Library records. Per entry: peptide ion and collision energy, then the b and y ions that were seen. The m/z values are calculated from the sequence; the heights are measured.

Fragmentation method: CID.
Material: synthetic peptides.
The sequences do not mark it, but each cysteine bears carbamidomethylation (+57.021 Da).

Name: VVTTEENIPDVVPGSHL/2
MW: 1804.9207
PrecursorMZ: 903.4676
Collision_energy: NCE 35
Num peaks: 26
300.192 1 b3
356.193 1 y3
413.214 2 y4
510.267 74 y5
517.287 7 y10^2
530.282 3 b5
609.336 24 y6
659.325 4 b6
703.352 1 y13^2
708.404 6 y7
753.875 10 y14^2
773.368 7 b7
804.399 6 y15^2
823.431 6 y8
837.920 8 b16^2
853.933 30 y16^2
886.452 68 b8
920.484 100 y9
983.504 1 b9
1033.568 12 y10
1098.531 9 b10
1147.611 8 y11
1197.600 16 b11
1276.653 5 y12
1296.668 58 b12
1405.696 2 y13

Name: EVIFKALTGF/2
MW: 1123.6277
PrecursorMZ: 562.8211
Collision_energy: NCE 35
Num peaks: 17
166.086 5 y1
223.108 17 y2
229.118 10 b2
324.155 50 y3
342.202 5 b3
392.224 2 y7^2
437.239 4 y4
448.766 32 y8^2
489.271 3 b4
508.277 15 y5
617.366 2 b5
636.372 40 y6
783.440 100 y7
801.487 11 b7
896.524 36 y8
902.535 6 b8
959.556 3 b9

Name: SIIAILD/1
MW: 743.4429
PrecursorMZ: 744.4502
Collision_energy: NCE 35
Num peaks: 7
247.129 3 y2
314.207 9 b3
385.245 42 b4
431.250 7 y4
498.329 94 b5
544.334 8 y5
611.413 100 b6

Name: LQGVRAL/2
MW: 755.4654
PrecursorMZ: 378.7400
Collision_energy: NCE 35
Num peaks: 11
132.102 2 y1
242.150 41 b2
299.171 4 b3
313.193 10 b6^2
322.198 17 y6^2
359.240 3 y3
398.240 2 b4
458.309 3 y4
515.330 100 y5
625.378 2 b6
643.389 3 y6

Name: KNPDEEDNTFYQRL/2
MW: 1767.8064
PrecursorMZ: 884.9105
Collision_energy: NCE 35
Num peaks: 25
288.203 3 y2
416.262 8 y3
455.225 9 b4
471.694 4 b8^2
579.325 27 y4
584.267 3 b5
713.310 3 b6
726.393 21 y5
763.842 41 y12^2
819.363 19 b13^2
820.863 38 y13^2
827.441 14 y6
828.337 52 b7
941.484 55 y7
942.380 21 b8
1043.428 3 b9
1056.511 25 y8
1185.553 24 y9
1190.496 7 b10
1314.596 37 y10
1353.559 5 b11
1429.623 8 y11
1481.618 2 b12
1526.676 100 y12
1640.719 12 y13